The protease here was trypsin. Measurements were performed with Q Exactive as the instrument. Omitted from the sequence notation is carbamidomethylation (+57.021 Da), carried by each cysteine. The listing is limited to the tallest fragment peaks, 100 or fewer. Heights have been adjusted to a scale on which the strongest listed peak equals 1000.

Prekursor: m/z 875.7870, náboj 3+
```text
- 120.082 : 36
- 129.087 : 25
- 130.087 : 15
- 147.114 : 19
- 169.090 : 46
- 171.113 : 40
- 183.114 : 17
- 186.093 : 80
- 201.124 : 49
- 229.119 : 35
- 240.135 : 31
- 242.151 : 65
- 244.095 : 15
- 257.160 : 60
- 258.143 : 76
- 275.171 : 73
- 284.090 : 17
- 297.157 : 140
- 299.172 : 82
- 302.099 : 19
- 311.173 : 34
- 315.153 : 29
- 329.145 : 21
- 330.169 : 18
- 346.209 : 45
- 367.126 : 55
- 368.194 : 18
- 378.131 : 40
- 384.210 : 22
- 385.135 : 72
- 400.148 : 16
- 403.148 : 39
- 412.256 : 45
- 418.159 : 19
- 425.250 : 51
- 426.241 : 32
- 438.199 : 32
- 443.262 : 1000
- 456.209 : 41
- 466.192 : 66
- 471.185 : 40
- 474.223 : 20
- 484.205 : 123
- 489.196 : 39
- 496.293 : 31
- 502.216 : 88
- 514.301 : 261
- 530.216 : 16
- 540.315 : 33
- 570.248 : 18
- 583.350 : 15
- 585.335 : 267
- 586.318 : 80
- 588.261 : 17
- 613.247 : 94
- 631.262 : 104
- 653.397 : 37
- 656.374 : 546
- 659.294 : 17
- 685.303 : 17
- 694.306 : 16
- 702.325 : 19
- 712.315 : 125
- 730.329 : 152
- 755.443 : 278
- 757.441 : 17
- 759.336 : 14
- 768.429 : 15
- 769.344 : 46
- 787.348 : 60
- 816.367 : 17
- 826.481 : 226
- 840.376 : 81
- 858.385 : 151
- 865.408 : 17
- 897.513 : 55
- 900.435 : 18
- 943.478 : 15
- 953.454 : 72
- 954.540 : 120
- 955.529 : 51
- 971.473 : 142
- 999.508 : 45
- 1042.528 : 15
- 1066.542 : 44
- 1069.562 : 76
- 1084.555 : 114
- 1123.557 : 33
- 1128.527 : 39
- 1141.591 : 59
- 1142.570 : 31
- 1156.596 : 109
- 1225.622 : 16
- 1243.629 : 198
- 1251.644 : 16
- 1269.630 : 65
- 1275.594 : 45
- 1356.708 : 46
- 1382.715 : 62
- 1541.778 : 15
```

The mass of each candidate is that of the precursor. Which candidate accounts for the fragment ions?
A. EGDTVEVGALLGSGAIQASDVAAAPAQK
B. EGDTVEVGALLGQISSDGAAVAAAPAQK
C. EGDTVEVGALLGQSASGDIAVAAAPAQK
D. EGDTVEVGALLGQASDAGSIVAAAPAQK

EGDTVEVGALLGQISSDGAAVAAAPAQK, labeled B.

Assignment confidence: 99%
What each peak is: 130.087 = y1-NH3 | 147.114 = y1 | 171.113 = int LG | 183.114 = int TV-H2O | 201.124 = int TV | 229.119 = int VE | 240.135 = int AAP | 242.151 = int QI | 244.095 = int DGA | 257.160 = y2-H2O | 258.143 = y2-NH3 | 275.171 = y2 | 284.090 = b3-H2O | 297.157 = int PAQ | 299.172 = int LGQ | 302.099 = b3 | 311.173 = int AAAP | 330.169 = int TVE | 346.209 = y3 | 368.194 = int APAQ | 385.135 = b4-H2O | 403.148 = b4 | 412.256 = int LLGQ | 425.250 = y4-H2O | 426.241 = y4-NH3 | 443.262 = y4 | 474.223 = a5 | 484.205 = b5-H2O | 502.216 = b5 | 514.301 = y5 | 585.335 = y6 | 613.247 = b6-H2O | 631.262 = b6 | 656.374 = y7 | 712.315 = b7-H2O | 730.329 = b7 | 755.443 = y8 | 769.344 = b8-H2O | 787.348 = b8 | 826.481 = y9 | 840.376 = b9-H2O | 858.385 = b9 | 897.513 = y10 | 943.478 = a10 | 953.454 = b10-H2O | 954.540 = y11 | 971.473 = b10 | 1066.542 = b11-H2O | 1069.562 = y12 | 1084.555 = b11 | 1123.557 = b12-H2O | 1141.591 = b12 | 1156.596 = y13 | 1225.622 = y14-H2O | 1243.629 = y14 | 1269.630 = b13 | 1356.708 = y15 | 1382.715 = b14 | 1541.778 = y17